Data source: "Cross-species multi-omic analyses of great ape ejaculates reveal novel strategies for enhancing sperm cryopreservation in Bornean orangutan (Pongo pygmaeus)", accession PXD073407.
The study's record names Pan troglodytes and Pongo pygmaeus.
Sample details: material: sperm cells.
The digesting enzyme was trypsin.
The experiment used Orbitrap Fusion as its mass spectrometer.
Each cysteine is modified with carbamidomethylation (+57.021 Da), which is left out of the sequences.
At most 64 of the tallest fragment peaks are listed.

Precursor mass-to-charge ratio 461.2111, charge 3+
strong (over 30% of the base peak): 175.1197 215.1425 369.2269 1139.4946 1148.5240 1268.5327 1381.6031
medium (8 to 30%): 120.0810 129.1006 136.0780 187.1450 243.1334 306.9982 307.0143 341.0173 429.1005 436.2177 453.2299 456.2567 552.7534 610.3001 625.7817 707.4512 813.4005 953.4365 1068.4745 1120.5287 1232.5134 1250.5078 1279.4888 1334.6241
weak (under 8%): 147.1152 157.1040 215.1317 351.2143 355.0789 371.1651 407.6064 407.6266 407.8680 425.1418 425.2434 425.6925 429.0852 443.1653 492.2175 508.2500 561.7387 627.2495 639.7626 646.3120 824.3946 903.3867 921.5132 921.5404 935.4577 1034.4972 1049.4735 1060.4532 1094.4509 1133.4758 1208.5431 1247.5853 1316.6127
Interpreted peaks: 175.1197 y1 +R, 824.3946 y7, 953.4365 y8 +E, 1068.4745 y9 +D, 1139.4946 y10 +A, 1268.5327 y11 +E, 243.1334 b2 +LE, 561.7387 y10-NH3 2+, 1250.5078 y11-H2O, 625.7817 y11-H2O 2+, 215.1425 a2
Best match: LEADEVAAQLER with a calcium ion in place of two protons (+37.947 Da); the site is not settled
Match confidence: 0.90
Next best: none
Precursor neutral mass: 1380.611 Da